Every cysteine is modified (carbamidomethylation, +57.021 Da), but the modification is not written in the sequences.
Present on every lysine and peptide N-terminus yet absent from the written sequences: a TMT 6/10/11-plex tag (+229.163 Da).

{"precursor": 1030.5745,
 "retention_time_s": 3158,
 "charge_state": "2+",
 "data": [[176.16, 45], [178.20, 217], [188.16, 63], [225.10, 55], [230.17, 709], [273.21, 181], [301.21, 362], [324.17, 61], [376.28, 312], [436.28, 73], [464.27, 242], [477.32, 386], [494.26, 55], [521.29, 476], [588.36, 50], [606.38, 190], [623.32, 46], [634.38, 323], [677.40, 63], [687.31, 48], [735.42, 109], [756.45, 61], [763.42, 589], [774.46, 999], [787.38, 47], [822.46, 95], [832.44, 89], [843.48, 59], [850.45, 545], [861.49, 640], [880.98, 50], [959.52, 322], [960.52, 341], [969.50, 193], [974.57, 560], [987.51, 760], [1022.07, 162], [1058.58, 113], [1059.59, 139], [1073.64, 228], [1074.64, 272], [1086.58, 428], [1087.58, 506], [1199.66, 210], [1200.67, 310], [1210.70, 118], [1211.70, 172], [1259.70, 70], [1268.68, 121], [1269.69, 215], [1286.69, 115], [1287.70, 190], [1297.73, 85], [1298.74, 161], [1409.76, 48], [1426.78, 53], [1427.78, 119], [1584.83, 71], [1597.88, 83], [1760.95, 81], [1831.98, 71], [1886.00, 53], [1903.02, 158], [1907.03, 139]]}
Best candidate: AYGIESHVLSPAETK, 99%
Chemical formula: C87[13C]8H152N20[15N]2O28
Mass error: -0.5 ppm
Protein match: Sarcosine dehydrogenase, mitochondrial (Sardh, Q99LB7)
Protein positions: 175-189
Organism: Mus musculus
Peak assignments:
int(SH)	225.10
tag ion	230.17
a(1)	273.21
b(1)	301.21
int(SHV)	324.17
y(1)	376.28
a(2)	436.28
b(2)	464.27
y(2)	477.32
b(7)^2	494.26
b(3)	521.29
y(3)-18	588.36
a(4)	606.38
b(4)	634.38
y(4)	677.40
a(5)	735.42
y(5)-18	756.45
b(5)	763.42
y(5)	774.46
a(6)	822.46
b(6)-18	832.44
y(6)-18	843.48
b(6)	850.45
y(6)	861.49
a(7)	959.52
a(7) isotope	960.52
b(7)-18	969.50
y(7)	974.57
b(7)	987.51
precursor-17^2	1022.07
a(8)	1058.58
a(8) isotope	1059.59
y(8)	1073.64
y(8) isotope	1074.64
b(8)	1086.58
b(8) isotope	1087.58
b(9)	1199.66
b(9) isotope	1200.67
y(9)	1210.70
y(9) isotope	1211.70
b(10)-18	1268.68
b(10)	1286.69
y(10)	1297.73
y(11)	1426.78

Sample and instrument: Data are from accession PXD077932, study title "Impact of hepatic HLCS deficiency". The sample was sourced from Mus musculus. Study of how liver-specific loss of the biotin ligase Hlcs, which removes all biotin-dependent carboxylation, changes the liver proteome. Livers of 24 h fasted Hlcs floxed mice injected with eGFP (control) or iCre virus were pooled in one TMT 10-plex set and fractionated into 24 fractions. Sample conditions: run type: fraction series; material: liver; genotype: Hlcs floxed; time: 24 h fasted; tmt mix: eGFP-injected control and iCre-injected Hlcs liver knockout; fraction: 3. The digestion used trypsin. MS2 spectra: HCD, acquired on Orbitrap Fusion Lumos.